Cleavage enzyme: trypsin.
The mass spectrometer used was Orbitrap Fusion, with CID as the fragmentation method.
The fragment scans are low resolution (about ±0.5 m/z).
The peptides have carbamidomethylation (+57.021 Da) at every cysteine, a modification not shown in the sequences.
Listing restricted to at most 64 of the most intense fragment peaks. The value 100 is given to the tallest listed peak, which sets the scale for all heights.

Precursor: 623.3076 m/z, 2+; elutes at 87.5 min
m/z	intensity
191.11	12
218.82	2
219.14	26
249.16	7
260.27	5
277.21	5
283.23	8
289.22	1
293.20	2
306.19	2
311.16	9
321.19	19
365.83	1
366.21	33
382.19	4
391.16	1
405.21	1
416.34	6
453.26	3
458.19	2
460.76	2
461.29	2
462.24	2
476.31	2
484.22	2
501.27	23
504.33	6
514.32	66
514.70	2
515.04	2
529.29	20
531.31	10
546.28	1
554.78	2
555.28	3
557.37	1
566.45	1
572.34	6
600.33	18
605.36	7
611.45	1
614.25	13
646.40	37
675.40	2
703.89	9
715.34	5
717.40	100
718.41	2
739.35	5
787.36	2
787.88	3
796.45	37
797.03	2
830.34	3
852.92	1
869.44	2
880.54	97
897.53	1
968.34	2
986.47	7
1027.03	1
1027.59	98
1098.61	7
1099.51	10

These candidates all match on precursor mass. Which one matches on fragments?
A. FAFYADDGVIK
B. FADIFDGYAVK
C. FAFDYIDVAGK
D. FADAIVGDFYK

A
b and y ions that find a matching peak: 17 for A, 5 for B, 7 for C and 7 for D.

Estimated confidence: 0.99
Explained peaks: 191.11 (a_2), 219.14 (b_2), 260.27 (y_2), 366.21 (b_3), 416.34 (y_4), 501.27 (a_4), 514.32 (y_9^2+), 529.29 (b_4), 531.31 (y_5), 572.34 (a_5), 600.33 (b_5), 614.25 (prec-18^2+), 646.40 (y_6), 715.34 (b_6), 717.40 (y_7), 718.41 (y_7 13C), 830.34 (b_7), 869.44 (b_8-18), 880.54 (y_8), 986.47 (b_9), 1027.59 (y_9), 1098.61 (y_10), 1099.51 (b_10)